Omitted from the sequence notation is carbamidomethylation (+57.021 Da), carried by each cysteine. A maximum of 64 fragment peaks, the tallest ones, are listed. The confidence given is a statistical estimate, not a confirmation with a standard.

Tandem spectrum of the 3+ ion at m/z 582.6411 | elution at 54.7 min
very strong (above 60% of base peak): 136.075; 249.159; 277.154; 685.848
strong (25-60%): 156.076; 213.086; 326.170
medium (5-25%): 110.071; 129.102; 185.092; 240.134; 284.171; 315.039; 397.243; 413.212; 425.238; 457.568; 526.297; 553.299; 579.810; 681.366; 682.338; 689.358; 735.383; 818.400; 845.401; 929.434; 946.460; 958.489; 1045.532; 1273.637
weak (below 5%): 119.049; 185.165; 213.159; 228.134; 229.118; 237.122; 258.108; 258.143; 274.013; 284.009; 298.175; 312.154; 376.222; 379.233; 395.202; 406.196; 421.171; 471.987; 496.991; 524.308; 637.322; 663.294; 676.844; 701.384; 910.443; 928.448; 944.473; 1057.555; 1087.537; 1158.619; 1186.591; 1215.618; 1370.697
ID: YLVPDLVQEYIEKH
Probability correct: 99%
Close rivals: n/a
Elemental formula: C82H124N18O24
Calculated mass: 1744.9036 Da
Precursor mass error: -1.2 ppm
Intensity explained: 88%
Bond coverage: 12 of 13
Protein match: Nicotinamide/nicotinic acid mononucleotide adenylyltransferase 1 (NMNAT1, Q9HAN9)
Location: 238-251
Protein's organism: Homo sapiens
Peak assignments: 156.076 y1, 284.171 y2, 413.212 y3, 526.297 y4, 689.358 y5, 818.400 y6, 946.460 y7, 1045.532 y8, 1158.619 y9, 579.810 y9 2+, 1273.637 y10, 637.322 y10 2+, 1370.697 y11, 685.848 y11 2+, 457.568 y11 3+, 735.383 y12 2+, 277.154 b2, 376.222 b3, 701.384 b6, 1057.555 b9, 395.202 y3-H2O, 928.448 y7-H2O, 929.434 y7-NH3, 676.844 y11-H2O 2+, 249.159 a2, 185.092 int PD-CO, 185.165 int LV-CO, 213.086 int PD, 213.159 int LV, 228.134 int VQ, 229.118 int DL, 240.134 int EK-H2O, 258.108 int QE, 258.143 int EK, 312.154 int VPD, 326.170 int PDL, 406.196 int EYI, 421.171 int QEY, 425.238 int LVPD, 553.299 int PDLVQ, 682.338 int PDLVQE, 110.071 immonium H, 136.075 immonium Y

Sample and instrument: The sample originates from Homo sapiens. Ion dissociation was performed by HCD.